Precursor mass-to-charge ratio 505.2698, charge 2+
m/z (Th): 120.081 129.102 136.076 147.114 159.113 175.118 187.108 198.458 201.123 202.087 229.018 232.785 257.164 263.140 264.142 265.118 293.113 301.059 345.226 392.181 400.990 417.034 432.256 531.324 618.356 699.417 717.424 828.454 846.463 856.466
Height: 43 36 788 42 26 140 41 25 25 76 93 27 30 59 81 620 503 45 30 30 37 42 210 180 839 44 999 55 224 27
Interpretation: YEVSVSAVR
Estimated probability: 99%
Formula: C44H72N12O15; Theoretical neutral mass: 1008.5240 Da; Error: +1.0 ppm; Protein match: Tenascin-R (TNR, Q92752); Residues: 570-578; Taxon: Homo sapiens; Precursor neutral mass: 1008.525 Da
Annotation: imm(Y) 136.076 | VS-28 internal 159.113 | y1 175.118 | VS internal 187.108 | y2-17 257.164 | a2 265.118 | b2 293.113 | y3 345.226 | b3 392.181 | y4 432.256 | y5 531.324 | y6 618.356 | y7-18 699.417 | y7 717.424 | y8-18 828.454 | y8 846.463

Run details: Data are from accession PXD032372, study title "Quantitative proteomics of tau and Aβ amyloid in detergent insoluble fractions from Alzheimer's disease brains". Source species: Homo sapiens. Sample conditions: material: frontal cortex; clinical group: Alzheimer's disease. For digestion, trypsin was used. Instrument used: Orbitrap Eclipse. Fragmentation used: HCD.